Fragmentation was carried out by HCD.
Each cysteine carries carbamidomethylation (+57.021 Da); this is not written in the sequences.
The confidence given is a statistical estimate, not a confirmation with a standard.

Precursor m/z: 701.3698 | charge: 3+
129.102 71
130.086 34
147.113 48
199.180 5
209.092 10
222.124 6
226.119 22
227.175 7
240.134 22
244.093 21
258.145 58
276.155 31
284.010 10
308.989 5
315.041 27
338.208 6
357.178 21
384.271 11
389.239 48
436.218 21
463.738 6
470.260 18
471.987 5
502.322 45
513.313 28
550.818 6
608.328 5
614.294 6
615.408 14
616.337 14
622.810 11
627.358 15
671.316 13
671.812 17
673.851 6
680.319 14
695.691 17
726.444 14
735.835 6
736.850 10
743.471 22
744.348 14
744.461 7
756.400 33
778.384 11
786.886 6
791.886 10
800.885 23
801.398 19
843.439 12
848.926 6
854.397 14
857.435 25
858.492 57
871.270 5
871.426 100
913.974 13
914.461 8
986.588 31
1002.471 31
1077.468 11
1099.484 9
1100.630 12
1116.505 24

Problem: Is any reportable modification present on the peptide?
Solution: No reportable modification.

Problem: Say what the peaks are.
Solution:
y1-H2O 129.102
y1-NH3 130.086
y1 147.113
internal IL-CO 199.180
internal IL 227.175
internal EN 244.093
y2-H2O 258.145
y2 276.155
internal DQI 357.178
b3 384.271
y3 389.239
b7^2+ 436.218
internal DQIL 470.260
y4 502.322
b4 513.313
y9^2+ 550.818
b10-NH3^2+ 614.294
y5 615.408
y10^2+ 616.337
b10^2+ 622.810
b5 627.358
b11-H2O^2+ 671.316
b11-NH3^2+ 671.812
y11^2+ 673.851
b11^2+ 680.319
prec-NH3^3+ 695.691
y6-NH3 726.444
b12-NH3^2+ 735.835
y6 743.471
b12^2+ 744.348
b6 756.400
y13-NH3^2+ 786.886
b13-H2O^2+ 791.886
b13^2+ 800.885
b14-NH3^2+ 848.926
b7-NH3 854.397
b14^2+ 857.435
y7 858.492
b7 871.426
b15^2+ 913.974
y8 986.588
b8 1002.471
b9-NH3 1099.484
y9 1100.630
b9 1116.505

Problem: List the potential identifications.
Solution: RKVENEDMNKDQILLEK
Reliability: secure, 99%

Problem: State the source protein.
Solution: Septin-2 (SEPTIN2, Q15019), residues 309 to 325.

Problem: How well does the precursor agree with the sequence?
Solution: From the calculated m/z, 701.3685, an error of +1.8 ppm follows.

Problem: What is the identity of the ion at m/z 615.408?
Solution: Peak m/z 615.408 -> y5: the last 5 residues (ILLEK), charge 1+.